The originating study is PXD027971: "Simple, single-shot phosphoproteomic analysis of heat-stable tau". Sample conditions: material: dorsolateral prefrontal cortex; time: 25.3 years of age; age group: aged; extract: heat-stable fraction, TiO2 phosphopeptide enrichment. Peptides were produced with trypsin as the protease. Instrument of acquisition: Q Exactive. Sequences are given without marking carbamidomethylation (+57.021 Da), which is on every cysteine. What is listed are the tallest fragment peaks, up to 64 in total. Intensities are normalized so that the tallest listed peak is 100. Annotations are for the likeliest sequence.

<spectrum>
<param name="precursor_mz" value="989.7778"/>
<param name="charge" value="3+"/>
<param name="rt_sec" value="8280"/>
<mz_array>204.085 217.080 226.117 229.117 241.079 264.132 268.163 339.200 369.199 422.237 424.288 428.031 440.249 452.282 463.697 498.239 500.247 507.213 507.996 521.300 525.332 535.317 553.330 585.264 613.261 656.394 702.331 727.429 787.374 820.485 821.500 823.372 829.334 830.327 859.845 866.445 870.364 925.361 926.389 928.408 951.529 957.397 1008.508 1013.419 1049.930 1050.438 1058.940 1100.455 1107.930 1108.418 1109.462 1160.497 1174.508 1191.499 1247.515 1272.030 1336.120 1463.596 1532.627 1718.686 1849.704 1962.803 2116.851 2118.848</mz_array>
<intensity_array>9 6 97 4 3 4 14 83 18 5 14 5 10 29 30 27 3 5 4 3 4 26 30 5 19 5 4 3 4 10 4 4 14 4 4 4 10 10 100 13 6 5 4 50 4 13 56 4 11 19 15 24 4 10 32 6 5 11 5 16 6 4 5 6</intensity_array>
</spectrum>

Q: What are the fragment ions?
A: 369.199 [y(3)+], 498.239 [y(4)+], 613.261 [y(5)+], 829.334 [y(7)+], 926.389 [y(8)+], 463.697 [y(8)++], 1013.419 [y(9)+], 507.213 [y(9)++], 1160.497 [y(10)+], 1247.515 [y(11)+], 1463.596 [y(13)+], 1107.930 [y(20)++], 1532.627 [y(14)-H3PO4+], 1718.686 [y(16)-H3PO4+], 859.845 [y(16)-H3PO4++], 1849.704 [y(17)-H3PO4+], 925.361 [y(17)-H3PO4++], 1962.803 [y(18)-H3PO4+], 2116.851 [y(20)-H3PO4+], 1058.940 [y(20)-H3PO4++], 1109.462 [y(21)-H3PO4++], 521.300 [b(5)-H2O+], 217.080 [internal-SE], 226.117 [internal-PQ], 268.163 [internal-PGL], 339.200 [internal-PQL], 452.282 [internal-PQLL], 553.330 [internal-PQLLT], 585.264 [internal-PGLMGE]

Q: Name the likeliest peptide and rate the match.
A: TVPQLLTPGLMGES[+79.9663]SESFSPSEDEGHR, probability 90% / TVPQLLTPGLMGESS[+79.9663]ESFSPSEDEGHR, probability 10%

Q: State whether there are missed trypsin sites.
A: It has none.